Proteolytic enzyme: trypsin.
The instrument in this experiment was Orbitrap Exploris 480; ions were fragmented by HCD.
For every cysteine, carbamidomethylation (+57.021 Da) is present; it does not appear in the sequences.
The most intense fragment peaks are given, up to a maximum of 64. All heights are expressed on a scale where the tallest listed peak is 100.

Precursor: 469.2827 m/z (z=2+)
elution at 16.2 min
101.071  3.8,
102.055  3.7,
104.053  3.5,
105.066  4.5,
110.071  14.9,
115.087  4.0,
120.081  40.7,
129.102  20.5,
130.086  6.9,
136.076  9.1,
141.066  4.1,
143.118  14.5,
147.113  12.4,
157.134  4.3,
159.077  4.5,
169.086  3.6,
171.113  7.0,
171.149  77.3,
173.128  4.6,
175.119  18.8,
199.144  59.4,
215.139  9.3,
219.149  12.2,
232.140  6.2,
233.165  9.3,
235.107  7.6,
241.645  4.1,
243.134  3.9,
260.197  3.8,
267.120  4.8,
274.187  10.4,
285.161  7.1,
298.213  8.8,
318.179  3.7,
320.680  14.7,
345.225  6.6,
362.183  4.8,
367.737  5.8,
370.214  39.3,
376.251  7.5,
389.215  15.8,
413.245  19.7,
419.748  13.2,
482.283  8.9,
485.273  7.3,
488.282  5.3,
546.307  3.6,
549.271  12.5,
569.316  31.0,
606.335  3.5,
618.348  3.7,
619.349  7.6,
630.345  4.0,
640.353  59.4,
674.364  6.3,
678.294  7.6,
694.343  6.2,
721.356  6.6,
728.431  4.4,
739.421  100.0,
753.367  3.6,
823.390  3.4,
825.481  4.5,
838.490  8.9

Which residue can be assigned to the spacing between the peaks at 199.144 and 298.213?
The residue mass of valine (V) is 99.068, which matches the gap of 99.069.

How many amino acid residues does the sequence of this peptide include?
Residues: 9.

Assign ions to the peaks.
* 175.119 = y1+ +R
* 232.140 = y2+ +G
* 345.225 = y3+ +L
* 482.283 = y4+ +H
* 241.645 = y4++
* 569.316 = y5+ +S
* 285.161 = y5++
* 640.353 = y6+ +A
* 320.680 = y6++
* 739.421 = y7+ +V
* 370.214 = y7++
* 838.490 = y8+ +V
* 419.748 = y8++
* 199.144 = b2+ +VV
* 298.213 = b3+ +V
* 171.149 = a2+
* 141.066 = int AS-H2O
* 143.118 = int VA-CO
* 159.077 = int AS
* 171.113 = int VA
* 110.071 = Imm-H

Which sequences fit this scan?
- VVVASHLGR (prob. 0.99)

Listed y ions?
y1, y2, y3, y4, y5, y6, y7 and y8.